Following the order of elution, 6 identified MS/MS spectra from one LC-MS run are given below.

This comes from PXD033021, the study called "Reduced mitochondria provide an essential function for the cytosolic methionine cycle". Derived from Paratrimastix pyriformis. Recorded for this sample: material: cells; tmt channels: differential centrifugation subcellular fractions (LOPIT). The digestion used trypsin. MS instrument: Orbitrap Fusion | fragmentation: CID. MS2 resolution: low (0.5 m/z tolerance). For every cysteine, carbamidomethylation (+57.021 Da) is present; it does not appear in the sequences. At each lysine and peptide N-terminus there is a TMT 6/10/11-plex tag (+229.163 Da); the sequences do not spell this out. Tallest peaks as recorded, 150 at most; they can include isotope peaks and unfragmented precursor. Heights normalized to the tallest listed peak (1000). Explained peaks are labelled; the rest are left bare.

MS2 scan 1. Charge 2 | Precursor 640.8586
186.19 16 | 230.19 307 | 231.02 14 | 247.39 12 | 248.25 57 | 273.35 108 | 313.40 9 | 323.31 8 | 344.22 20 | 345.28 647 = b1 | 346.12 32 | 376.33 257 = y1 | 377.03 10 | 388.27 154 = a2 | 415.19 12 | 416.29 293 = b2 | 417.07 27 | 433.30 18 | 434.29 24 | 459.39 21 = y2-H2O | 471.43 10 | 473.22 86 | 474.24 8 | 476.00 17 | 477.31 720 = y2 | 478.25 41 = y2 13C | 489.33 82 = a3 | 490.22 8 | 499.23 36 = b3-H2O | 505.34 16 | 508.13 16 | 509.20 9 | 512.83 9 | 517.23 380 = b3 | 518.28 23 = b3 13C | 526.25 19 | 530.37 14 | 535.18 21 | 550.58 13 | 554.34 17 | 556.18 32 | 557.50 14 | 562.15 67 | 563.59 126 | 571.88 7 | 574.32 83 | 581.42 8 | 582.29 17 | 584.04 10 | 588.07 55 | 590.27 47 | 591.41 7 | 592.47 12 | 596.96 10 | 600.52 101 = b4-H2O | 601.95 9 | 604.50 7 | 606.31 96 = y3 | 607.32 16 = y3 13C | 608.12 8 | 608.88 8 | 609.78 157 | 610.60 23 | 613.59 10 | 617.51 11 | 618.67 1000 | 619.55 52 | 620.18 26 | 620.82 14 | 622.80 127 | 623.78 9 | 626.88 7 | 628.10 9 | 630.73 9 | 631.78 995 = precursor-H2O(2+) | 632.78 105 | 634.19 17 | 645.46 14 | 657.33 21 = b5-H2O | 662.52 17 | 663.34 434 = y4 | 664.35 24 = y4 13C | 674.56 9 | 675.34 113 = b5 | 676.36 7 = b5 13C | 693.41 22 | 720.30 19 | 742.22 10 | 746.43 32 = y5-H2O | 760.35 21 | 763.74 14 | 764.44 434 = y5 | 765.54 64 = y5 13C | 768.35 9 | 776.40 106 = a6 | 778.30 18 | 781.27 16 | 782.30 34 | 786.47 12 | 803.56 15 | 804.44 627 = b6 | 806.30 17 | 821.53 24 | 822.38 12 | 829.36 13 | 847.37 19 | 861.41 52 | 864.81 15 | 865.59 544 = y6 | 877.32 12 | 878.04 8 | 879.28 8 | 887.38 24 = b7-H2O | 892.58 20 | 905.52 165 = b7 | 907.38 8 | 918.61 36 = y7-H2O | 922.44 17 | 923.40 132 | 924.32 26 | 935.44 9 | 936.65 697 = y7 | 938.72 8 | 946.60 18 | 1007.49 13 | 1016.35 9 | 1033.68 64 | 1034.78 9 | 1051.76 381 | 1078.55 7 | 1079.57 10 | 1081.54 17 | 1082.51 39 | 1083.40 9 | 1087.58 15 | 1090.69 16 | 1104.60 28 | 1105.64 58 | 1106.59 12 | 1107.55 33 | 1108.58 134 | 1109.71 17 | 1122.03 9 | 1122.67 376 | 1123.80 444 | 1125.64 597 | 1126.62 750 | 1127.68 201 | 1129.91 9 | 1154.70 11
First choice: DATTGETK (near certain)

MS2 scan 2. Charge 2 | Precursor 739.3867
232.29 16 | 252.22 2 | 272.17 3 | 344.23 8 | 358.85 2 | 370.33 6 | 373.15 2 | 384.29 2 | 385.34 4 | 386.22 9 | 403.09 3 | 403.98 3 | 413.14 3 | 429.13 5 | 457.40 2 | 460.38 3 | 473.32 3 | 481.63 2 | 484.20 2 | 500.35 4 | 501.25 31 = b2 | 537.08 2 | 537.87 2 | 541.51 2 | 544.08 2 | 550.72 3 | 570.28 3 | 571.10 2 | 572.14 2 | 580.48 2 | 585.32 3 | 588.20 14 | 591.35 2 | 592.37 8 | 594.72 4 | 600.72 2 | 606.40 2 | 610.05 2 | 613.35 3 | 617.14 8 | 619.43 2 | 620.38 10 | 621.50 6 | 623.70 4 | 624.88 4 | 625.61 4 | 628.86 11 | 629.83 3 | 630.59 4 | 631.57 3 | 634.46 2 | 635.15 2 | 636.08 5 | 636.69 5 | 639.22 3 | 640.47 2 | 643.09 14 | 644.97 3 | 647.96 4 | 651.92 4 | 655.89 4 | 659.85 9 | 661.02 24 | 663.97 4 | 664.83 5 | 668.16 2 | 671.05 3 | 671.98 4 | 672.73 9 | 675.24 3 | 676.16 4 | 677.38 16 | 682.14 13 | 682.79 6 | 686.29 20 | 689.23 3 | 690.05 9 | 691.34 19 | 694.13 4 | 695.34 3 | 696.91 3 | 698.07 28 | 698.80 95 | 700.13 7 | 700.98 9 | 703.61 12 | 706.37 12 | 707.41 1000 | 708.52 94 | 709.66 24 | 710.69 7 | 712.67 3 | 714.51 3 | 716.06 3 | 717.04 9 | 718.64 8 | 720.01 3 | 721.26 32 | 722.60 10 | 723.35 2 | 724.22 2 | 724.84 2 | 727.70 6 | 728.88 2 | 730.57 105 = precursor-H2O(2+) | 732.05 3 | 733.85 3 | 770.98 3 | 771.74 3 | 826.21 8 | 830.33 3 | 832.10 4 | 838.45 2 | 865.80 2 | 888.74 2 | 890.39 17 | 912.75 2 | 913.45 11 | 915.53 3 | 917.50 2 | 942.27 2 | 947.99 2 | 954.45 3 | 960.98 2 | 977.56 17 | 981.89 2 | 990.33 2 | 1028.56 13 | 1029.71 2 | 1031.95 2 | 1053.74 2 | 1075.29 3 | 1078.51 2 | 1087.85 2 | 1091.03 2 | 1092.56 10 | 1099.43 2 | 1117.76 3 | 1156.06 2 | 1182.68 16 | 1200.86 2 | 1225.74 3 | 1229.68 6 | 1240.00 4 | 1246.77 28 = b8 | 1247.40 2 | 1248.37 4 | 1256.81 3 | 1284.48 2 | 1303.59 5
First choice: RDM[+15.9949]LEQVEGR (very likely)

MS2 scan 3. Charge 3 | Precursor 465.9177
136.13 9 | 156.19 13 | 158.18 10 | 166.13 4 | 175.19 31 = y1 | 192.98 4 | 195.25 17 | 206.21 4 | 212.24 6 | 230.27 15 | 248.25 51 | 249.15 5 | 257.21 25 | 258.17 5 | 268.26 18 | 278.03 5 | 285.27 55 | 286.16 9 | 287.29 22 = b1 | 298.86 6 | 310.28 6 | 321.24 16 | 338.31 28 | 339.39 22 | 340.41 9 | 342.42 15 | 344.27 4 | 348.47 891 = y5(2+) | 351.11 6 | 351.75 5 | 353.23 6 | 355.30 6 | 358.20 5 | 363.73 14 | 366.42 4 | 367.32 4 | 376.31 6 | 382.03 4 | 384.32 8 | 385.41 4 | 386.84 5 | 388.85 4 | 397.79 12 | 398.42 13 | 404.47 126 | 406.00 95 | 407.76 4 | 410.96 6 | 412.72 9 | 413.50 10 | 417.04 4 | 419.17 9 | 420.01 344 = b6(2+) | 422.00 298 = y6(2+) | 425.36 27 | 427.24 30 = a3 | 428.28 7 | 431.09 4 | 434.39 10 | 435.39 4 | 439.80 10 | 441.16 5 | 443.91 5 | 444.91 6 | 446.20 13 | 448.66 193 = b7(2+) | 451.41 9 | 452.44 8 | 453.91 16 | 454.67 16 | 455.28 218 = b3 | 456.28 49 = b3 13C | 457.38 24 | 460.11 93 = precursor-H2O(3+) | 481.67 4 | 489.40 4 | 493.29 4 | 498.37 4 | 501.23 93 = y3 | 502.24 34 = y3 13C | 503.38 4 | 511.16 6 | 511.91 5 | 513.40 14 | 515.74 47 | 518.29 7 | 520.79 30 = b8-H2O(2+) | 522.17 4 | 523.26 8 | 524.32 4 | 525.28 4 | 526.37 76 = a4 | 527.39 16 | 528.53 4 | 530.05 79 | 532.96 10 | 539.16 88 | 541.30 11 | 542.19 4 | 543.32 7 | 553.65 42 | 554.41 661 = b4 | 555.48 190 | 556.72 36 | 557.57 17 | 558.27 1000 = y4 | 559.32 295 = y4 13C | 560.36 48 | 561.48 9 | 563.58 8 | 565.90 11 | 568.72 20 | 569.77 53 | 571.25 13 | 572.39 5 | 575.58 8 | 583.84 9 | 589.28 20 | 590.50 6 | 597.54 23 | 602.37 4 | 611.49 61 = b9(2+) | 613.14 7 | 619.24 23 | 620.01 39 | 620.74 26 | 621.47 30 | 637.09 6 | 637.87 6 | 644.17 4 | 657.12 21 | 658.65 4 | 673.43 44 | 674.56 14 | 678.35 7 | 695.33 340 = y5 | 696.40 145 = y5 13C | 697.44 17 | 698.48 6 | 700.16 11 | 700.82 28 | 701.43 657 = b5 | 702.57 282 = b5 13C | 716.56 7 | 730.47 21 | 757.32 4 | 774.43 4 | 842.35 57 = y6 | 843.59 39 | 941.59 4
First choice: GPAVFHGYYR (near certain)

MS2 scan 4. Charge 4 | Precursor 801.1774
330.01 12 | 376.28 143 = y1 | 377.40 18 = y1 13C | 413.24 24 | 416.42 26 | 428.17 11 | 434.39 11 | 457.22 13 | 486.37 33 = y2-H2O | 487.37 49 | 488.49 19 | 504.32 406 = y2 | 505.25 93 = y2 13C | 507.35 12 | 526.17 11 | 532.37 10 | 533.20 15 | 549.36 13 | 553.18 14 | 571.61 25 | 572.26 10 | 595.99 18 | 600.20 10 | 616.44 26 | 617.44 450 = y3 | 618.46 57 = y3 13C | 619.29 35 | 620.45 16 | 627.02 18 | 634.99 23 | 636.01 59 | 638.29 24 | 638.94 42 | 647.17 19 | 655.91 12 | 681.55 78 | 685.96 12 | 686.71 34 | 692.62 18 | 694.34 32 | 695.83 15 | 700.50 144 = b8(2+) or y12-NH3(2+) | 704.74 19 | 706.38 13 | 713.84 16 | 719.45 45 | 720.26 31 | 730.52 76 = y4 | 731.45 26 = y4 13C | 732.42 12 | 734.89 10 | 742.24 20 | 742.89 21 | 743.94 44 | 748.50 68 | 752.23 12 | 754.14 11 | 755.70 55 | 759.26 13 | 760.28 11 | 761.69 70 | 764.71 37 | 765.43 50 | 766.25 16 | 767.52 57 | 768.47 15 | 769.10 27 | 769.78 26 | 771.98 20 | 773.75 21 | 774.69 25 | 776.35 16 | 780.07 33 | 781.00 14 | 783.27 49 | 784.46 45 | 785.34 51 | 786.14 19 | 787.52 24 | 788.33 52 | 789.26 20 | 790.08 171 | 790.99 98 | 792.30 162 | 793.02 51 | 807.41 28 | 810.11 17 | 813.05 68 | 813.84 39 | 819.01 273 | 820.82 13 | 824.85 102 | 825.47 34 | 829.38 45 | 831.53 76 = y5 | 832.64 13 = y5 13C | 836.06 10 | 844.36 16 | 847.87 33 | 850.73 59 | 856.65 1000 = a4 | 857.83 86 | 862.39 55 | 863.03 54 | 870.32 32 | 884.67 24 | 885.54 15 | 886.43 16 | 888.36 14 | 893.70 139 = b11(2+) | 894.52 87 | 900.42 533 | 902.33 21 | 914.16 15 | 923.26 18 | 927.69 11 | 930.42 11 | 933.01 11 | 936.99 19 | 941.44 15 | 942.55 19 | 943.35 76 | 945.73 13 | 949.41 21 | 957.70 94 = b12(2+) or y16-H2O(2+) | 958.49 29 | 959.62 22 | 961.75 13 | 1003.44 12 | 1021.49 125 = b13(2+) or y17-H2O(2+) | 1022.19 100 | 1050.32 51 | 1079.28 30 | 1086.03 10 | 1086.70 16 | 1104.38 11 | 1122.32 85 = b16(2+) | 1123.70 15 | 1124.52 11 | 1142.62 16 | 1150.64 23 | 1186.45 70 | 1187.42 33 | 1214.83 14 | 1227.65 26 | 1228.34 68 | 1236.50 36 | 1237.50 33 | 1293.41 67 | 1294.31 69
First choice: EKPAEEQEEEQQQGGSGATLIQK (near certain)

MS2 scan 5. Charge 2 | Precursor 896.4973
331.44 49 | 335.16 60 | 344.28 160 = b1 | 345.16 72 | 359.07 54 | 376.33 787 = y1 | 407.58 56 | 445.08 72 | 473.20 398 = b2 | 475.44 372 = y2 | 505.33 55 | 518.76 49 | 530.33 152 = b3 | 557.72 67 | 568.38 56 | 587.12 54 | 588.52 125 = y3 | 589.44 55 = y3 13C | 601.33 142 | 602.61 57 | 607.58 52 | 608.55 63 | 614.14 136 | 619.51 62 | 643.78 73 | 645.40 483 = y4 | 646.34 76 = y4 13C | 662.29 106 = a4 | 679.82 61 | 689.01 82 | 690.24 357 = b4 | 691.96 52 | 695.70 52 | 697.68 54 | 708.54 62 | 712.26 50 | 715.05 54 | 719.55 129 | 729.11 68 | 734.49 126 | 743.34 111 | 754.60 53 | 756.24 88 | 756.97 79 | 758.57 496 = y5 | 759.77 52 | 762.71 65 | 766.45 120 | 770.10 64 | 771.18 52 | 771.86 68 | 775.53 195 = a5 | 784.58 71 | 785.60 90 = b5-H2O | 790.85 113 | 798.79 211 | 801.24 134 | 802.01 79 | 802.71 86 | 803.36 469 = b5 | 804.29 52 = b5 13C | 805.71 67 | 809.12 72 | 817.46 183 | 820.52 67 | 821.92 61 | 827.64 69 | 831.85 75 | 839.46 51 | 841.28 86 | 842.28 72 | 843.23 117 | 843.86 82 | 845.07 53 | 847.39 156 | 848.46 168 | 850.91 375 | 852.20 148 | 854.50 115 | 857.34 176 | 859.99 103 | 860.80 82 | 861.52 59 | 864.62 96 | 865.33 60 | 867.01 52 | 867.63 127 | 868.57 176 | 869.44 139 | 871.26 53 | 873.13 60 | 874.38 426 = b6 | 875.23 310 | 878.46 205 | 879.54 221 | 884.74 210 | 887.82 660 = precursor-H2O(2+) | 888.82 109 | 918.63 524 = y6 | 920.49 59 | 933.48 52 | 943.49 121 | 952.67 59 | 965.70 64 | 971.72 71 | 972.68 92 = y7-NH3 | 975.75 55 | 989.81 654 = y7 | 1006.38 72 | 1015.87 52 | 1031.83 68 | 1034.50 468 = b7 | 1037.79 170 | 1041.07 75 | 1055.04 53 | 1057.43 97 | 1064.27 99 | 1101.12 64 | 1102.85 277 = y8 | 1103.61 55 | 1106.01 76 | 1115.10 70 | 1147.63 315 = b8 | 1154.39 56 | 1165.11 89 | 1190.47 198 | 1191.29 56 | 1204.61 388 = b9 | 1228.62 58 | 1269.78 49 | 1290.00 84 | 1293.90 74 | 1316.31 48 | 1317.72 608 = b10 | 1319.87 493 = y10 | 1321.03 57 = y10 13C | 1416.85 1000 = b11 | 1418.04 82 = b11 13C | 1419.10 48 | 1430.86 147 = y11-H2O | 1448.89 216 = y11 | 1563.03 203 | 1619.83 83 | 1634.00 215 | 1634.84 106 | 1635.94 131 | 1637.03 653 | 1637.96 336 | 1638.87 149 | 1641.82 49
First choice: NEGCLACLGLVK (near certain)

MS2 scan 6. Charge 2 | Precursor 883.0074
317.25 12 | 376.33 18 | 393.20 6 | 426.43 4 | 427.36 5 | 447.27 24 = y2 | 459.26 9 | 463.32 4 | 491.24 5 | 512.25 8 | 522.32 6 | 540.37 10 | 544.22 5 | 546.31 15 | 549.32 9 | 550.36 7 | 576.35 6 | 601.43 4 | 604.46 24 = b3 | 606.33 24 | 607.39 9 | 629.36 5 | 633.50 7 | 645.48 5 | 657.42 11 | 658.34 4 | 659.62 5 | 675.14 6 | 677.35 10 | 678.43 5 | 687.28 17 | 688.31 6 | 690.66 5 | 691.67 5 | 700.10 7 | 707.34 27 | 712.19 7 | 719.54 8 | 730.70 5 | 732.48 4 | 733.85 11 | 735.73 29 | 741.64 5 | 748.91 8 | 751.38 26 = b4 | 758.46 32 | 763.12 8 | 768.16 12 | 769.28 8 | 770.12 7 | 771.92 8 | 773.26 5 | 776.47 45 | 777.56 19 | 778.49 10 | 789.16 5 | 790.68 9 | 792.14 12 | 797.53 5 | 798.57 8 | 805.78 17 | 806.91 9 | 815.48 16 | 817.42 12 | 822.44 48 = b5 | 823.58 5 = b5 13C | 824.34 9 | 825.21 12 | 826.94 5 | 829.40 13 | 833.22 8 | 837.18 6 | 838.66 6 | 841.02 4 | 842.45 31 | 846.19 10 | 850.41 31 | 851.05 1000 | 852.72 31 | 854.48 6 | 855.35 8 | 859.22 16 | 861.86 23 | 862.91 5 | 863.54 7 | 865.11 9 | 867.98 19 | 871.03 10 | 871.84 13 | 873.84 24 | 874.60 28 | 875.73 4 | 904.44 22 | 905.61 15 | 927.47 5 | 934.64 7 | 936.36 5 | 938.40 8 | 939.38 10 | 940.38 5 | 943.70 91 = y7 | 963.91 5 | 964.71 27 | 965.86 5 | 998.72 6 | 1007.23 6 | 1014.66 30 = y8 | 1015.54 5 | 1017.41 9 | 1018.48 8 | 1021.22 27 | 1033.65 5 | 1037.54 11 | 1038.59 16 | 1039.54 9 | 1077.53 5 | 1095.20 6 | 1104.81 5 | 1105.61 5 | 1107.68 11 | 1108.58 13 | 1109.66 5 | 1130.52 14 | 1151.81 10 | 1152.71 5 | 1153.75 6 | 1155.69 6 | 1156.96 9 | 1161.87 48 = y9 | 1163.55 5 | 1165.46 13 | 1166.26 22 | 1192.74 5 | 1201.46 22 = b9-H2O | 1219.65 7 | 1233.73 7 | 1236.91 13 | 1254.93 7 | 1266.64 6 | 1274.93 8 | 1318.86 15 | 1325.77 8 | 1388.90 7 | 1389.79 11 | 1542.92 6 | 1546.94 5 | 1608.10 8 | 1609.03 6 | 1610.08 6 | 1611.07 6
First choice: M[+15.9949]NIFAPNSVVAK (near certain)